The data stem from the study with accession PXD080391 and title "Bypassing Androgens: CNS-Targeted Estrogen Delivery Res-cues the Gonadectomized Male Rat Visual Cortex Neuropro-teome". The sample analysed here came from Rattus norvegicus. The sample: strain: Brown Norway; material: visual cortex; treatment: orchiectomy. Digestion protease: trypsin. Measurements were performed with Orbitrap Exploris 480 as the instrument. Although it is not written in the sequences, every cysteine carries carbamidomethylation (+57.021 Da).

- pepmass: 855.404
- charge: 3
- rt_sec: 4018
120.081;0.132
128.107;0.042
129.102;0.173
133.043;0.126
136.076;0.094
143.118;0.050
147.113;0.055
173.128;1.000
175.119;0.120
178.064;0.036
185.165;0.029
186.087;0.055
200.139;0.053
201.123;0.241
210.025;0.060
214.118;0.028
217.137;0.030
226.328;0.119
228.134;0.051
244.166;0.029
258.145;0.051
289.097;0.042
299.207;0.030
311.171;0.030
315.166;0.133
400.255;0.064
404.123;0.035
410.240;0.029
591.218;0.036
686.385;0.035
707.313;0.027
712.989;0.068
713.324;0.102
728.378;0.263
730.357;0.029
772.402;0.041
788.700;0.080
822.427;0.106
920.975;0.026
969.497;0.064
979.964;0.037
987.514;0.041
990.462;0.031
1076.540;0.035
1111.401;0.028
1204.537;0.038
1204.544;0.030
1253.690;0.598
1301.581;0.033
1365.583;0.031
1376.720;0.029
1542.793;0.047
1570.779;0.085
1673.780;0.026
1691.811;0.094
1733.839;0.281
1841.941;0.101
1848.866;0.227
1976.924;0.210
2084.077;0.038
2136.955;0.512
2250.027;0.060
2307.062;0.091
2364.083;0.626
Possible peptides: {"TVGGICQDYDSDKRFPAFGFGAR": 0.99}
Chemical formula: C113H166N32O35S
Intensity explained: 75%
Neutral mass: 2563.190 Da
Order taken from the database: T1-V2, S11-D12, K13-R14, P16-A22
Marked peaks:
* 120.08 = F immonium
* 133.04 = C(cam) immonium
* 136.08 = Y immonium
* 173.13 = a(2)
* 175.12 = y(1)
* 201.12 = b(2)
* 214.12 = internal VGG
* 228.13 = internal GGI
* 258.15 = b(3)
* 289.10 = internal CQ
* 315.17 = b(4)
* 404.12 = internal CQD
* 410.24 = b(5)-H2O
* 728.38 = y(13)(2+)
* 788.70 = y(21)(3+)
* 822.43 = y(8)
* 969.50 = y(9)
* 979.96 = y(17)-H2O(2+)
* 1253.69 = y(11)
* 1570.78 = y(14)
* 1733.84 = y(15)
* 1848.87 = y(16)
* 1976.92 = y(17)
* 2136.96 = y(18)
* 2250.03 = y(19)
* 2307.06 = y(20)
* 2364.08 = y(21)